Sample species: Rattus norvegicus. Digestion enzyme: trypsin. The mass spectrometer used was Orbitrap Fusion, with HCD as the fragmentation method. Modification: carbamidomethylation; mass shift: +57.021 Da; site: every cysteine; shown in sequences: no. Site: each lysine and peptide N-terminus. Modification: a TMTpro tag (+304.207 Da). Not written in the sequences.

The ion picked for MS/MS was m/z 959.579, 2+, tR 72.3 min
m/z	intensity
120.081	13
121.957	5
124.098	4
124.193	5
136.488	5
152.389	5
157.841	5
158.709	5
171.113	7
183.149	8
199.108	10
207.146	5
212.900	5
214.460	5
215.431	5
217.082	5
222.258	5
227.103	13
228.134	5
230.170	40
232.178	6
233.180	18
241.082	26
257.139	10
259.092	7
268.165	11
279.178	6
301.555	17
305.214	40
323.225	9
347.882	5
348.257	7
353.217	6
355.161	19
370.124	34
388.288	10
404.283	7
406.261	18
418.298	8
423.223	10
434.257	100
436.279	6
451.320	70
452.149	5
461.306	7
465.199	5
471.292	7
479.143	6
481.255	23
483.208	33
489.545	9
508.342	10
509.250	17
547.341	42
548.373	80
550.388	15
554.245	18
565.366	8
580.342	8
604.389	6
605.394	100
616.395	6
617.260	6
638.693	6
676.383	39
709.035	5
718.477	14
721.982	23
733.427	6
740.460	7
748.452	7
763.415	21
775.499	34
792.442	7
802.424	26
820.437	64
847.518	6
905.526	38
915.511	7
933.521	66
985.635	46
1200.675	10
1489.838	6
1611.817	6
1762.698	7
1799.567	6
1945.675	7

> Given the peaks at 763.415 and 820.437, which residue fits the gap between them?
Peak-to-peak difference 57.022; matches glycine (G), residue mass 57.021.

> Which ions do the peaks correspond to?
171.113,int(GL)
217.082,int(ES)
228.134,int(GLG)
268.165,int(GLP)
305.214,tag ion
406.261,a1
434.257,b1
436.279,y6-NH3²⁺
451.320,y1
547.341,b2
548.373,y2
605.394,y3
676.383,b3
718.477,y4
763.415,b4
775.499,y5
792.442,a5
802.424,b5-H2O
820.437,b5
905.526,a6
915.511,b6-H2O
933.521,b6
985.635,y7
1200.675,b9

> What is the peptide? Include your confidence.
EIESGLPLGLGPK [almost certain, 99%]

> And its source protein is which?
FERM and PDZ domain-containing protein 4 (Frmpd3, A0A8I5ZZJ0), residues 1429 to 1441.

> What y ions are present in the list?
y1, y2, y3, y4, y5 and y7.

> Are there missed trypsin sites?
No missed sites.